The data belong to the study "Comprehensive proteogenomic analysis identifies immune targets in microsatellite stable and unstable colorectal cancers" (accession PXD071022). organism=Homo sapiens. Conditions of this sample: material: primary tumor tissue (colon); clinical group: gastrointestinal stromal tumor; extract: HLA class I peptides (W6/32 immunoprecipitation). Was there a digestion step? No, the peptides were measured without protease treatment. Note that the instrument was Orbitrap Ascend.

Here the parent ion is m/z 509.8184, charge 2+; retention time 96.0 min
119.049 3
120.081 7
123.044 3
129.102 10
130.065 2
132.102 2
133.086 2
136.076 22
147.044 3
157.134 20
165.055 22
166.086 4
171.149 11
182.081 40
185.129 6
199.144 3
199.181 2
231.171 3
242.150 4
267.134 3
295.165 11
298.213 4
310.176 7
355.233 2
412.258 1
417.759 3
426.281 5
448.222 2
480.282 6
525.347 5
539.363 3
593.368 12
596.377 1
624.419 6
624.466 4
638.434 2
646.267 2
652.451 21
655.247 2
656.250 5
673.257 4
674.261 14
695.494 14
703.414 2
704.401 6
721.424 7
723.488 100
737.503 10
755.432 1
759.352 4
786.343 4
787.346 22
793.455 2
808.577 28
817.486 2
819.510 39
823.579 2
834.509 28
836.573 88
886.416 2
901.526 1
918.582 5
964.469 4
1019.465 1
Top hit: ALLQLGLKY (confident)
Elemental formula: C49H83N11O12
Calculated monoisotopic mass: 1017.6223 Da
Intensity explained: 25%
Cleavages seen: 7 of 8
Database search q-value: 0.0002
Protein match: GPI ethanolamine phosphate transferase 3, catalytic subunit (PIGO, Q8TEQ8)
Measured neutral mass: 1017.622 Da
Order not shown by the fragments: A1-L2
Interpreted peaks: 182.08 y(1) | 310.18 y(2) | 480.28 y(4) | 593.37 y(5) | 721.42 y(6) | 834.51 y(7) | 417.76 y(7)^2+ | 185.13 b(2) | 298.21 b(3) | 596.38 b(6) | 704.40 y(6)-NH3 | 817.49 y(7)-NH3 | 157.13 a(2) | 355.23 internal LLQ | 412.26 internal LQLG | 136.08 imm(Y)
Likely co-fragmented peptide: VVARLLALY/2 at m/z 509.33, with 199.14 b(2) | 295.17 y(2) | 426.28 b(4) | 539.36 b(5) | 652.45 b(6) | 723.49 b(7) | 819.51 y(7) | 836.57 b(8) | 918.58 y(8)